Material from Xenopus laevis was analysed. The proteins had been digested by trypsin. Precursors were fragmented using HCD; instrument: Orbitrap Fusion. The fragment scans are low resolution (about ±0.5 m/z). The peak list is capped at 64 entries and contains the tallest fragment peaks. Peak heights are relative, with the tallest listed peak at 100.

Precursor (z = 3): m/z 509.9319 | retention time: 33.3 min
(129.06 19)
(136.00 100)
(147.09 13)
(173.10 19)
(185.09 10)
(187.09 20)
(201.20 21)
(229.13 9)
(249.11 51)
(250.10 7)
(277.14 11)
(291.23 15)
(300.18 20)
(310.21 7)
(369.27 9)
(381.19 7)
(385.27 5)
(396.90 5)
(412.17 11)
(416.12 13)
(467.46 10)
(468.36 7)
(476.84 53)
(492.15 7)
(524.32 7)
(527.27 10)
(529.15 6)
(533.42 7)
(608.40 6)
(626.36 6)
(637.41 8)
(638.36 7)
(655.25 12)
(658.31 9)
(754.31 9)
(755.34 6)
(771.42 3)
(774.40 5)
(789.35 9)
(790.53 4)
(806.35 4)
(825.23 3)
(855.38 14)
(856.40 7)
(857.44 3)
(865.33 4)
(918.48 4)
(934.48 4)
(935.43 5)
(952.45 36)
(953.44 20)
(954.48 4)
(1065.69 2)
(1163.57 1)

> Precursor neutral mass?
1526.774 Da, the result of (m/z minus 1.00728) times 3.

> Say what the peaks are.
129.06 (y1-H2O); 136.00 (Y immonium); 147.09 (y1); 249.11 (a2); 277.14 (b2); 412.17 (y3); 476.84 (y8^2+); 492.15 (b9-H2O^2+); 524.32 (y9-H2O^2+); 527.27 (y4); 533.42 (y9^2+); 626.36 (y11^2+); 655.25 (y5); 754.31 (y6); 774.40 (b7); 855.38 (y7); 856.40 (y7 M+1); 934.48 (y8-H2O); 935.43 (y8-NH3); 952.45 (y8); 953.44 (y8 M+1); 1065.69 (y9); 1163.57 (y10-NH3)

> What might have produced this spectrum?
YLADLPTVQDHQK
Confidence: 99%
Not ruled out: none in contention

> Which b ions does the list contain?
b2 and b7.